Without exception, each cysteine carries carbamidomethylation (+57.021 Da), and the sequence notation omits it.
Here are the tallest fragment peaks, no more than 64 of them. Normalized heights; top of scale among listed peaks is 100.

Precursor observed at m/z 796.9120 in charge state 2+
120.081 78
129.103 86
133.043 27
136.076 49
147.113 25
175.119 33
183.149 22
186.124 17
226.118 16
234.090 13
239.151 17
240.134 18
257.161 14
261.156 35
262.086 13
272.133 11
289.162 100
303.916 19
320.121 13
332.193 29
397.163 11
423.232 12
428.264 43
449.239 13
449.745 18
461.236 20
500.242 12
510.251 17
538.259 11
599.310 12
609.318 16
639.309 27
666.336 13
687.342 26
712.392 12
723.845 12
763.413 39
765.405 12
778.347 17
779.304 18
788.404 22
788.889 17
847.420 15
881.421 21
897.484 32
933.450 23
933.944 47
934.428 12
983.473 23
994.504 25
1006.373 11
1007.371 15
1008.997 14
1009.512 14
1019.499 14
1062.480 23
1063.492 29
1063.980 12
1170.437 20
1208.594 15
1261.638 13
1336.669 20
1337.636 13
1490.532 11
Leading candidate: KQQDVLCFLEANK (99%)
Mods: only the fixed ones
Chemical formula: C69H113N19O22S
Explained intensity: 37%
Cleavages seen: 10 of 12
Protein: Adapter Sh3bgrl (Sh3bgrl, Q9JJU8)
Position in protein: 19-31
Precursor neutral mass: 1591.809 Da
Residues the ladder does not order: K1-Q2, C7-F8
Peak labels: 129.10 y1-H2O, 120.08 imm F, 261.16 y2, 332.19 y3, 133.04 imm C(cam), 994.50 y8, 147.11 y1, 788.40 precursor-NH3^2+, 881.42 y7, 1336.67 y11, 461.24 y4, 240.13 b2-NH3, 239.15 b2-H2O, 510.25 b8^2+, 1208.59 y10, 257.16 b2, 1019.50 b8, 1261.64 b10, 723.85 b12^2+, 500.24 b4, 712.39 b6, 599.31 b5

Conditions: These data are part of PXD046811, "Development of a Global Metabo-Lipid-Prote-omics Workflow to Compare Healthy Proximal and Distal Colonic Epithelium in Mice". The sample under study is from Mus musculus. Conditions of this sample: genotype: wild type; health: healthy. Cleavage enzyme: trypsin. Spectra were recorded on Q Exactive HF-X using HCD fragmentation.